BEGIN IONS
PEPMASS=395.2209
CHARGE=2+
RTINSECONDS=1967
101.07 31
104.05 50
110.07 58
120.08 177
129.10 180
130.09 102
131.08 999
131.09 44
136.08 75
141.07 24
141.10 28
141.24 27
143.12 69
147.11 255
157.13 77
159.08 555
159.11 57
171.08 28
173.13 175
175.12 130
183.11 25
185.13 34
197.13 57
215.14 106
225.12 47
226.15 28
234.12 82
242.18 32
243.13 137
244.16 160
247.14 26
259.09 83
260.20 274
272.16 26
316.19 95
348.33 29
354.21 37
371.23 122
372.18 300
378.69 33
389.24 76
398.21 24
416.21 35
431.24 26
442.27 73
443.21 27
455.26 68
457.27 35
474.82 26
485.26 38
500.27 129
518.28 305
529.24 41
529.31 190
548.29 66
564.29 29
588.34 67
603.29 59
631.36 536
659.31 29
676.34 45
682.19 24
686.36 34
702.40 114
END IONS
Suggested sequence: SALEEIK
Probability correct: 98%
Modified residues: none; Elemental formula: C34H60N8O13; Calculated monoisotopic mass: 788.4280 Da; Precursor mass error: -0.9 ppm; Share of listed intensity explained: 69%; Bond coverage: 6 of 6; Precursor neutral mass: 788.427 Da
Marked peaks:
ion	m/z
y1-H2O	129.10
y1-NH3	130.09
a2	131.08
b2-H2O	141.07
y1	147.11
internal-AL-CO	157.13
b2	159.08
internal-AL	185.13
internal-LE-CO	215.14
internal-LE-H2O	225.12
y2-H2O	242.18
internal-LE	243.13
a3	244.16
internal-EE	259.09
y2	260.20
b3	272.16
y5++	316.19
y3-H2O	371.23
internal-LEE	372.18
y3	389.24
internal-ALEE	443.21
y4-H2O	500.27
y4	518.28
y5	631.36
y6	702.40

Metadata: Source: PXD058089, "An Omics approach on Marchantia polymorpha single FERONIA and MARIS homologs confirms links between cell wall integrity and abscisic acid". The sample is from Marchantia polymorpha. Digestion of the proteins employed trypsin. Instrument: Q Exactive Plus; fragmentation: HCD.